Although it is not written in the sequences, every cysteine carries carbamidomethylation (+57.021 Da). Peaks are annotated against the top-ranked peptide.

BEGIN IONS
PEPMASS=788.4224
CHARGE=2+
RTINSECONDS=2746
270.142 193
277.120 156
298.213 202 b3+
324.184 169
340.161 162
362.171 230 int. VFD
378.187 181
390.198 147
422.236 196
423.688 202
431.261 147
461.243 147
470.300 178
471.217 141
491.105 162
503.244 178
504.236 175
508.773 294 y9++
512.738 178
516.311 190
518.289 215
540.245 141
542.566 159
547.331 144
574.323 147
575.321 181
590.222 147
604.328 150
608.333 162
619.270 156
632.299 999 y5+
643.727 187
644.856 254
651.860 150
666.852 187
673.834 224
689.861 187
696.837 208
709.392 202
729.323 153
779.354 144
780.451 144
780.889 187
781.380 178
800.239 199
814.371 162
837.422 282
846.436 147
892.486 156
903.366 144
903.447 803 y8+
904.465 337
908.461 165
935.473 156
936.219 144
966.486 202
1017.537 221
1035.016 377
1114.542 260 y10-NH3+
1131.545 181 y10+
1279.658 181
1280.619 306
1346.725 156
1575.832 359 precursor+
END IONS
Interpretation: VVVFDLASLDNLDR
How sure: fairly confident, 90%
Formula: C70H114N18O23
Calculated monoisotopic mass: 1574.8304 Da
Explained intensity: 25%
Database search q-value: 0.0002
Residues whose order the peaks leave open: A7-L9, D10-R14

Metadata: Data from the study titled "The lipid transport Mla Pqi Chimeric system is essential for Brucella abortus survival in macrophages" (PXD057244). The sample was obtained from Brucella abortus. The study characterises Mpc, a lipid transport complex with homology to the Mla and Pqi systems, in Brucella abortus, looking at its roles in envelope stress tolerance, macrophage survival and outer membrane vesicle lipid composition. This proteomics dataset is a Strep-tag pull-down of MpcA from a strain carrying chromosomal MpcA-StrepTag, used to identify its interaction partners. Sample conditions: material: cell lysate; extract: Strep-tag affinity pull-down of MpcA (MagStrep XT beads). The protease used was trypsin. Spectra were acquired on timsTOF Pro.